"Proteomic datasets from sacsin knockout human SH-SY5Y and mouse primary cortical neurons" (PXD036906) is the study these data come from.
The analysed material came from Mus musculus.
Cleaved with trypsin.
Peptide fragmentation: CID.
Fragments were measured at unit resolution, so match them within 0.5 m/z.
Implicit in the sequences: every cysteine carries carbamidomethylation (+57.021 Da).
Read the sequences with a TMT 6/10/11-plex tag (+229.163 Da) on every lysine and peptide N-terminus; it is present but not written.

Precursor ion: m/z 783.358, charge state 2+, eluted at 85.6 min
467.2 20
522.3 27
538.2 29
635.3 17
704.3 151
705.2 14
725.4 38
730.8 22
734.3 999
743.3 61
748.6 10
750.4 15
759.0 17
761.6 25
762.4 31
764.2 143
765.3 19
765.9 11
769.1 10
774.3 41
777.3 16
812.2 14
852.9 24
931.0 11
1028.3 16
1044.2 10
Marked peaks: y3+ +YER (467.2); y4+ +A (538.2); y6+ +PE (764.2); b2+ +YE (522.3); b4-H3PO4+ (704.3); p-H3PO4++ (734.3); b4-H3PO4+ isotope (705.2); y6+ isotope (765.3)
Top candidate: YEIS(ph)PEAYER
Confidence: 99%
Runners-up: -
Mods: phosphorylation on S4
Theoretical neutral mass: 1564.7013 Da
Share of listed intensity explained: 78%
Cleavages seen: 4 of 9
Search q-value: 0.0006
Taxon: Mus musculus
Neutral mass: 1564.701 Da